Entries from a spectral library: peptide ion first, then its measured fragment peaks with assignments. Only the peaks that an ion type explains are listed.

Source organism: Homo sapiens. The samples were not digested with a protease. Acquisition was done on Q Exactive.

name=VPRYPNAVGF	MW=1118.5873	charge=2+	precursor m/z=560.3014
Product m/z;RA (%);ion
166.086;21;y1
223.108;30;y2
628.320;7;int(PRYPN)
699.357;40;int(PRYPNA)
727.388;19;b6
770.431;43;a7
781.403;9;b7-17
798.425;100;b7
869.499;40;a8
897.494;43;b8
954.516;17;b9
1020.534;6;y9
END
Probability correct: 99%

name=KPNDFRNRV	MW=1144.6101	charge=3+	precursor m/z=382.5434
Product m/z;RA (%);ion
327.130;4;int(PND)
388.231;1;y3
438.198;4;b4-17
455.224;5;b4
674.371;2;y5-17
691.399;40;y5
789.399;1;y6-17
806.426;1;y6
903.445;3;y7-17
1017.521;100;y8
1145.620;4;precursor
END
Probability correct: 99%

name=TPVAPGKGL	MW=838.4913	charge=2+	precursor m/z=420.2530
Product m/z;RA (%);ion
127.088;1;int(PG-28)
132.102;4;y1
141.102;3;int(AP-28)
155.081;3;int(PG)
169.097;3;int(AP)
169.133;15;int(PV-28)
171.113;22;a2
181.099;1;b2-18
186.124;5;int(GK)
189.124;4;y2
197.128;13;int(PV)
199.108;18;b2
268.166;10;int(PVA)
280.166;6;b3-18
283.177;24;int(PGK)
298.175;16;b3
317.218;7;y3
325.190;1;int(VAPG)
340.198;3;int(PGKG)
341.216;2;a4
351.203;2;b4-18
354.213;9;int(APGK)
369.213;11;b4
374.240;5;y4
471.292;100;y5
523.286;1;b6
542.327;71;y6
623.385;1;a7
641.395;25;y7
651.380;3;b7
738.452;75;y8
839.502;31;precursor
END
Probability correct: 99%

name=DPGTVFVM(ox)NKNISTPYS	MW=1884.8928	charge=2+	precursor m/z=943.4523
Product m/z;RA (%);ion
136.076;4;Y immonium
213.087;5;b2
233.128;28;int(PY-28)
251.102;5;y2-18
261.123;45;int(PY)
269.114;17;y2
270.110;4;b3
348.155;11;y3-18
353.146;23;b4-18
366.166;100;y3
371.157;17;b4
442.229;5;a5
452.215;17;b5-18
467.215;11;y4
470.220;9;b5
599.277;6;b6-18
617.296;21;b6
716.360;19;b7
1170.548;11;y10
1416.690;11;y12
END
Probability correct: 99%

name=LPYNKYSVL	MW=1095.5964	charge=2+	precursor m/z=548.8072
Product m/z;RA (%);ion
132.102;18;y1
136.076;20;Y immonium
183.149;17;a2
211.144;11;b2
231.170;5;y2
375.166;3;int(PYN)
406.207;3;int(YNK)
470.238;4;b4-18
471.224;4;b4-17
488.249;3;b4
503.260;6;int(PYNK)
569.273;5;int(YNKY)
609.358;5;y5
753.354;8;int(PYNKYS)
779.405;4;b6
848.424;5;b7-18
866.428;11;b7
886.461;26;y7
965.498;21;b8
983.523;100;y8
END
Probability correct: 98%